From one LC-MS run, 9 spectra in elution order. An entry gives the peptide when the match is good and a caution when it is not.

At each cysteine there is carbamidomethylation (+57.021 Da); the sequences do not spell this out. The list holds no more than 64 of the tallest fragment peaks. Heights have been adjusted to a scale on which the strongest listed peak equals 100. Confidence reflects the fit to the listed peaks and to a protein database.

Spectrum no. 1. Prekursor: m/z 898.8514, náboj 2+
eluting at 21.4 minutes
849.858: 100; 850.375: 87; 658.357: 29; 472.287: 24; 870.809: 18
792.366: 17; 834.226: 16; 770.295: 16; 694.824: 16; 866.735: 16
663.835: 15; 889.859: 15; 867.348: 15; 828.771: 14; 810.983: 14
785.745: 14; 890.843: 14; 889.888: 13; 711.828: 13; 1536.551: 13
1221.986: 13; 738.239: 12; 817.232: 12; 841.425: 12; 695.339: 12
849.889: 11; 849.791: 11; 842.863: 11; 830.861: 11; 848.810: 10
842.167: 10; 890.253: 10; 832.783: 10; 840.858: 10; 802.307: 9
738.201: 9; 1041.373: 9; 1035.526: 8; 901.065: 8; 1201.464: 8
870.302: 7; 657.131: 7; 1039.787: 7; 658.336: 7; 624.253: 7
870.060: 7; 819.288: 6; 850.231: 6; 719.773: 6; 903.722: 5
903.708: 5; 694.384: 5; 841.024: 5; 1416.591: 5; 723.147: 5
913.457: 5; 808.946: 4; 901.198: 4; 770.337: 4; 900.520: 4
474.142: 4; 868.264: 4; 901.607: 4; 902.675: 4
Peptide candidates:
1. RGS[+79.9663]LEM[+15.9949]SS[+79.9663]DGEPLSR [50%]
2. RGS[+79.9663]LEM[+15.9949]S[+79.9663]SDGEPLSR [25%]
3. RGSLEM[+15.9949]S[+79.9663]S[+79.9663]DGEPLSR [10%]
The fragments leave the site open.
Fragment assignments (first sequence): 472.287 -> y4 | 658.357 -> y6 | 770.295 -> b6 | 849.858 -> precursor-H3PO4^2 | 889.859 -> precursor-H2O^2 | 1041.373 -> b9-H3PO4 | 1416.591 -> y12

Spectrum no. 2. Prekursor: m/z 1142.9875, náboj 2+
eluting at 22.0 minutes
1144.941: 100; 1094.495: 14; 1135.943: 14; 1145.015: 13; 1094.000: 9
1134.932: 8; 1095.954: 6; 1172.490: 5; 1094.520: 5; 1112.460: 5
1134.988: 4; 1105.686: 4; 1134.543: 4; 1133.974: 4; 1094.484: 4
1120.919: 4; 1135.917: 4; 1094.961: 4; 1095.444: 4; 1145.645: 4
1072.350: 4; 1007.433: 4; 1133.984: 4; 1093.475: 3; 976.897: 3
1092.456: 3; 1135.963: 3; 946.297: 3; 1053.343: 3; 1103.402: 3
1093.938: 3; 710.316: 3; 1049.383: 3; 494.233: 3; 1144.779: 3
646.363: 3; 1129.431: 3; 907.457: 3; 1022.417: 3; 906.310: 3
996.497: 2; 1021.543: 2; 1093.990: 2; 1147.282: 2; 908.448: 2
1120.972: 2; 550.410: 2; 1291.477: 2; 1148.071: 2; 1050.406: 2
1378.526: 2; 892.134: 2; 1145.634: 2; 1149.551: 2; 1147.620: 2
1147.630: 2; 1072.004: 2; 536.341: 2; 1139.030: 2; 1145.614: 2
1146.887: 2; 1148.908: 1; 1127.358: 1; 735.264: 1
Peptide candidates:
1. IHQDSES[+79.9663]GDELSSSSTEQIR [60%]
2. IHQDSESGDELS[+79.9663]SSSTEQIR [25%]
3. anything else [15%]
The fragments leave the site open.
Fragment assignments (first sequence): 494.233 -> b4 | 646.363 -> y5 | 710.316 -> b6 | 907.457 -> y8 | 1049.383 -> b9 | 1093.990 -> precursor-H3PO4^2 | 1094.484 -> precursor-H3PO4^2+i | 1133.974 -> precursor-H2O^2 | 1291.477 -> b11 | 1378.526 -> b12

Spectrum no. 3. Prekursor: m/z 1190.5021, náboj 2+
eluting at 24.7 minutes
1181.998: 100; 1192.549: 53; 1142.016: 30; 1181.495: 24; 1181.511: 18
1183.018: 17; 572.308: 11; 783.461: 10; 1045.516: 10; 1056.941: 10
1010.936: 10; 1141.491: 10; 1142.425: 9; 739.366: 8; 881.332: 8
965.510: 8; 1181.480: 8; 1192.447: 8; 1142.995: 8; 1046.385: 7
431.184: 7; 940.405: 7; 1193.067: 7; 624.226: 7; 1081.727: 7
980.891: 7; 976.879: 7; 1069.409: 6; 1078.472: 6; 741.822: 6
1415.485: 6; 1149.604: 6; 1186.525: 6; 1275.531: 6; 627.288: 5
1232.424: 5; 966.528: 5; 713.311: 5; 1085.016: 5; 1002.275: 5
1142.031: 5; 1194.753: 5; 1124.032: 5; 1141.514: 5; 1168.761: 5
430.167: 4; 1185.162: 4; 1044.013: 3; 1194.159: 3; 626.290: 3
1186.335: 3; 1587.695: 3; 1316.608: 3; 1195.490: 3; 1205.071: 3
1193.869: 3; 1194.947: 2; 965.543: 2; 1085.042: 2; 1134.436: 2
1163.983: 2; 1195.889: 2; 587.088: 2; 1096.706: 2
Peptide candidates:
1. EHYPVSS[+79.9663]PSS[+79.9663]PSPPAQPGGVSR [30%]
2. EHYPVSSPS[+79.9663]S[+79.9663]PSPPAQPGGVSR [15%]
3. EHYPVSS[+79.9663]PS[+79.9663]SPSPPAQPGGVSR [10%]
4. EHYPVS[+79.9663]SPSS[+79.9663]PSPPAQPGGVSR [10%]
5. anything else [35%]
The fragments leave the site open.
Fragment assignments (first sequence): 430.167 -> b3 | 572.308 -> y6 | 626.290 -> b5 | 713.311 -> b6 | 741.822 -> y15-H2O^2 | 965.510 -> y10 | 1010.936 -> b20-H3PO4^2 | 1046.385 -> b9-H2O | 1141.514 -> precursor-H3PO4^2 | 1149.604 -> y12 | 1181.495 -> precursor-H2O^2 | 1181.998 -> precursor-NH3^2 | 1316.608 -> y13 | 1415.485 -> b12

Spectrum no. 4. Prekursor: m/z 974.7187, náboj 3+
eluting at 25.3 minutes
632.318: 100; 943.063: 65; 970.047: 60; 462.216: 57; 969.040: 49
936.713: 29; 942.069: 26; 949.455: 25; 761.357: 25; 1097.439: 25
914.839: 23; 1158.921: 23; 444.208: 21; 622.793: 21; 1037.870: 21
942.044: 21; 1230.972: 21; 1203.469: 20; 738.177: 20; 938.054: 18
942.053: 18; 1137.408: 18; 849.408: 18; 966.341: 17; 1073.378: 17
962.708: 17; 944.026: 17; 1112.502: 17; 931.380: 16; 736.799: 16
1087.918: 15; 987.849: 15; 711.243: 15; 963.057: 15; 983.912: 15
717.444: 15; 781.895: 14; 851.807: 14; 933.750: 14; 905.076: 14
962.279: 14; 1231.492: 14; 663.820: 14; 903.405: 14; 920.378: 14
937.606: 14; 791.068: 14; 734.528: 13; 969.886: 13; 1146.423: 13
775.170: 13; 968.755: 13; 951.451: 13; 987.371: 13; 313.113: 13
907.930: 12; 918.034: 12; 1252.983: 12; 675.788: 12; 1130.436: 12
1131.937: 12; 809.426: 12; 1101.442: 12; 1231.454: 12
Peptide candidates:
1. SSSSLGSGSSRDSISS[+79.9663]DS[+79.9663]ETSEPLSCR [10%]
2. SSSSLGSGSSRDSIS[+79.9663]SDS[+79.9663]ETSEPLSCR [10%]
3. SSSSLGSGSSRDSIS[+79.9663]S[+79.9663]DSETSEPLSCR [10%]
4. SSSSLGSGSSRDS[+79.9663]ISSDS[+79.9663]ETSEPLSCR [5%]
5. anything else [65%]
The fragments leave the site open.
Fragment assignments (first sequence): 444.208 -> b5-H2O | 462.216 -> b5 | 632.318 -> y5 | 761.357 -> y6 | 942.053 -> precursor-H3PO4^3 | 949.455 -> y8 | 969.040 -> precursor-NH3^3 | 987.371 -> b19^2 | 1037.870 -> b20^2 | 1130.436 -> y19^2 | 1137.408 -> b22-NH3^2 | 1158.921 -> y20^2 | 1230.972 -> y22^2

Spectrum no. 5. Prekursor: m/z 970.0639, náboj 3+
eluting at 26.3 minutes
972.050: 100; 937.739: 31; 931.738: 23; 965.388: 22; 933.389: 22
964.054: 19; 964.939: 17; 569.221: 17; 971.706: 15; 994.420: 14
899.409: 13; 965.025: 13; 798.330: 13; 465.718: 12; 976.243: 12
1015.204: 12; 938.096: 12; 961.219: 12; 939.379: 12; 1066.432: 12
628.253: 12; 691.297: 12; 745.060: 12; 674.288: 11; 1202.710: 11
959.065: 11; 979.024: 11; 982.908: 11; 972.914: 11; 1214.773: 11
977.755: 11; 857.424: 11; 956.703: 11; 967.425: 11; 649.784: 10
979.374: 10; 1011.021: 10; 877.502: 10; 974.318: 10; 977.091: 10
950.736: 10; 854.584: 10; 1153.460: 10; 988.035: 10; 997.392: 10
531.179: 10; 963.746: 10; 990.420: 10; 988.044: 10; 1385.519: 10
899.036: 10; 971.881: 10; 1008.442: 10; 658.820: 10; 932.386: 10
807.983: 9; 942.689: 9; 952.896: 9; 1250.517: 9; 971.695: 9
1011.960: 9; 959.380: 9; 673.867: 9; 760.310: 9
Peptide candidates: not identified

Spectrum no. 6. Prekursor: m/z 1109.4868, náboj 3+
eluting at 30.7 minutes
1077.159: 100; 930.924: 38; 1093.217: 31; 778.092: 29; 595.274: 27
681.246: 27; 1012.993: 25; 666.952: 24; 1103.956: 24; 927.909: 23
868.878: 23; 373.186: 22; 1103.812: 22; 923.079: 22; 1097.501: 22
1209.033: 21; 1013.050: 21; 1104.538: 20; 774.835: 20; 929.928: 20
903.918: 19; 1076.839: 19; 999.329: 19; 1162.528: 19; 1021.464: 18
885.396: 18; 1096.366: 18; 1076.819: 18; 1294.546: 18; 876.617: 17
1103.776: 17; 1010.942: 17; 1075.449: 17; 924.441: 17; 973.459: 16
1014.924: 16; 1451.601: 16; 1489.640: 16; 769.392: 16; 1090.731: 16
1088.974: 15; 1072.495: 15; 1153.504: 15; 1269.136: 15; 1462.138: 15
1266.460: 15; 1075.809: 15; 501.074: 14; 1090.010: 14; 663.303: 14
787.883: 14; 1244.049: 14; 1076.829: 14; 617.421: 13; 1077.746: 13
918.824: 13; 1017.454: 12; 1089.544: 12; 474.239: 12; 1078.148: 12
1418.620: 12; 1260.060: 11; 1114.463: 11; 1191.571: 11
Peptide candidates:
1. AAFTTPDHAPLS[+79.9663]PQSSVASSGSEQTEEQGSSR [45%]
2. AAFTT[+79.9663]PDHAPLSPQSSVASSGSEQTEEQGSSR [10%]
3. AAFTTPDHAPLSPQSS[+79.9663]VASSGSEQTEEQGSSR [10%]
4. AAFTTPDHAPLSPQSSVASS[+79.9663]GSEQTEEQGSSR [5%]
5. anything else [30%]
The fragments leave the site open.
Fragment assignments (first sequence): 373.186 -> b4-H2O | 474.239 -> b5-H2O | 663.303 -> y6 | 885.396 -> b17-H2O^2 | 924.441 -> b19-H3PO4^2 | 929.928 -> b18^2 | 1010.942 -> y20-NH3^2 | 1021.464 -> y9 | 1076.829 -> precursor-H3PO4^3 | 1088.974 -> b22^2 | 1103.812 -> precursor-NH3^3 | 1104.538 -> b11-H2O | 1153.504 -> b23^2 | 1191.571 -> b12-H3PO4 | 1209.033 -> b24-NH3^2 | 1294.546 -> y12 | 1451.601 -> y14-NH3 | 1489.640 -> b29^2

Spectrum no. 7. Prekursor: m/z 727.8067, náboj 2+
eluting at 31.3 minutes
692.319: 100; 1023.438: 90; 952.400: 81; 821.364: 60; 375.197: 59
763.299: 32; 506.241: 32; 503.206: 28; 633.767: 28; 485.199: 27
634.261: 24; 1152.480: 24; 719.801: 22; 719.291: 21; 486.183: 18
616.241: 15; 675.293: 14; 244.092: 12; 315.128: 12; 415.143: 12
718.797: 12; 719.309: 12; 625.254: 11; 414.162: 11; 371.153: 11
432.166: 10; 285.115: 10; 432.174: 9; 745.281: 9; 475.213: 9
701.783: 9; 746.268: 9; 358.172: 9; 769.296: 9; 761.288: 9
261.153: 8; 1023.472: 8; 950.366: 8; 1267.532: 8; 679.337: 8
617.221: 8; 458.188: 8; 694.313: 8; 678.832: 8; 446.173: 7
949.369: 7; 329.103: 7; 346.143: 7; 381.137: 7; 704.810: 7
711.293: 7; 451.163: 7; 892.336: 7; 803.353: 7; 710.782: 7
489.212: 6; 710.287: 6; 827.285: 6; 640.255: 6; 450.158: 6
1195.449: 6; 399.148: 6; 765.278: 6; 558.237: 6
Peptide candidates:
1. STNEAMEWMNNK [99%]
Modified residues: none | Elemental formula: C59H91N17O22S2 | Calculated monoisotopic mass: 1453.5966 Da | Order taken from the database: S1-T2, N11-K12
Fragment assignments: 244.092 -> internal NE | 261.153 -> y2 | 285.115 -> b3-H2O | 315.128 -> internal NEA | 358.172 -> y3-NH3 | 375.197 -> y3 | 414.162 -> b4-H2O | 415.143 -> b4-NH3 | 432.174 -> b4 | 446.173 -> internal NEAM | 475.213 -> a5 | 485.199 -> b5-H2O | 486.183 -> b5-NH3 | 489.212 -> y4-NH3 | 503.206 -> b5 | 506.241 -> y4 | 616.241 -> b6-H2O | 617.221 -> b6-NH3 | 625.254 -> y10-NH3^2 | 633.767 -> y10^2 | 634.261 -> b6 | 675.293 -> y5-NH3 | 692.319 -> y5 | 718.797 -> precursor-H2O^2 | 719.291 -> precursor-NH3^2 | 745.281 -> b7-H2O | 746.268 -> b7-NH3 | 763.299 -> b7 | 803.353 -> y6-H2O | 821.364 -> y6 | 949.369 -> b8 | 950.366 -> b8+i | 952.400 -> y7 | 1023.438 -> y8 | 1152.480 -> y9

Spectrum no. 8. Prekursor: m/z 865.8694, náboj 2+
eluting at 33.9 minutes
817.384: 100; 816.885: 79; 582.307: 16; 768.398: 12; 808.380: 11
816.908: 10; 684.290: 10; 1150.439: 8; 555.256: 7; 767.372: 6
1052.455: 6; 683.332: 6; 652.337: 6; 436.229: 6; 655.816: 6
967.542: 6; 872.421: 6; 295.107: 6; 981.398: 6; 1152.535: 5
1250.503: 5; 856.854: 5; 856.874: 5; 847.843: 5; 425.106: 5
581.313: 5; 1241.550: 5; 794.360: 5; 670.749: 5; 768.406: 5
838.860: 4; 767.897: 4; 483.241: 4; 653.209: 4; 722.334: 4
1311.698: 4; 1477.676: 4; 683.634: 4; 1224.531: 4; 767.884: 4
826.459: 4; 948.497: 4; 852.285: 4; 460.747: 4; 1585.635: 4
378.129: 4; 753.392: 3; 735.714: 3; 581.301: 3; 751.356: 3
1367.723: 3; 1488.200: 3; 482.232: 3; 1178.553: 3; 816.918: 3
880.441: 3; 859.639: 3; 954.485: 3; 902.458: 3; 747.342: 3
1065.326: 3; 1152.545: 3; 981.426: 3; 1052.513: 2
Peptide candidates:
1. HSSGIVADLS[+79.9663]EQS[+79.9663]LK [99%]
Modified residues: phosphorylation on S10 and phosphorylation on S13 | Elemental formula: C66H113N19O31P2 | Calculated monoisotopic mass: 1729.7325 Da | Order taken from the database: H1-I5, Q12-K15
Fragment assignments: 425.106 -> internal S[+79.9663]EQ | 482.232 -> b5 | 555.256 -> y4 | 581.301 -> b6 | 652.337 -> b7 | 684.290 -> y5 | 767.372 -> b8 | 816.885 -> precursor-H3PO4^2 | 817.384 -> precursor-H3PO4^2+i | 856.874 -> precursor-H2O^2 | 880.441 -> b9 | 981.426 -> y8-H3PO4 | 1052.455 -> y9-H3PO4 | 1150.439 -> y9

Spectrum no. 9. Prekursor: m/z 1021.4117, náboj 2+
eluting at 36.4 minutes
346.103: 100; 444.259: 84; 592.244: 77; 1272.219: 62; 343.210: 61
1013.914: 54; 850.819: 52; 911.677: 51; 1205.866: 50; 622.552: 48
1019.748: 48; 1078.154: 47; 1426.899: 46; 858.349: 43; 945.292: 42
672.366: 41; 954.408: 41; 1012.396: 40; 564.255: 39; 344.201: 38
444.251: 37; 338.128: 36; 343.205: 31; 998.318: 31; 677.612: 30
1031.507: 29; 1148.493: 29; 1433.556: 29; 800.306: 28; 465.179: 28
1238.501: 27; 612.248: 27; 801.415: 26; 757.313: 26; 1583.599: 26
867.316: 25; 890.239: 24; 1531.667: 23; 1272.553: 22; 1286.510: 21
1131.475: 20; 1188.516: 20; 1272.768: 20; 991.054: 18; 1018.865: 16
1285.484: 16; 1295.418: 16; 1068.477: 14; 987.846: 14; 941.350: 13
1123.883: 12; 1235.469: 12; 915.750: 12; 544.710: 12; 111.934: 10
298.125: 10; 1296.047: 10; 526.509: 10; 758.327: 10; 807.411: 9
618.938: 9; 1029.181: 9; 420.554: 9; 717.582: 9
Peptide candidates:
1. ESM[+15.9949]FVFS[+79.9663]SDDEEVTPAR [55%]
2. ESM[+15.9949]FVFSS[+79.9663]DDEEVTPAR [30%]
The fragments leave the site open.
Fragment assignments (first sequence): 343.210 -> y3 | 346.103 -> b3-H2O | 444.259 -> y4 | 592.244 -> b5-H2O | 672.366 -> y6 | 757.313 -> b6 | 801.415 -> y7 | 1012.396 -> precursor-H2O^2 | 1285.484 -> y11

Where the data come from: In terms of species, the sample is from Homo sapiens. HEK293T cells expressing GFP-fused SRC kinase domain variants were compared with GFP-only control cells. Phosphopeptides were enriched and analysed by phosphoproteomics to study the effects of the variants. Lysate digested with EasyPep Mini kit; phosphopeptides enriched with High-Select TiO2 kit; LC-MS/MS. Conditions of this sample: strain: HEK293T; material: cell lysate; extract: TiO2 phosphopeptide enrichment. The digestion used trypsin.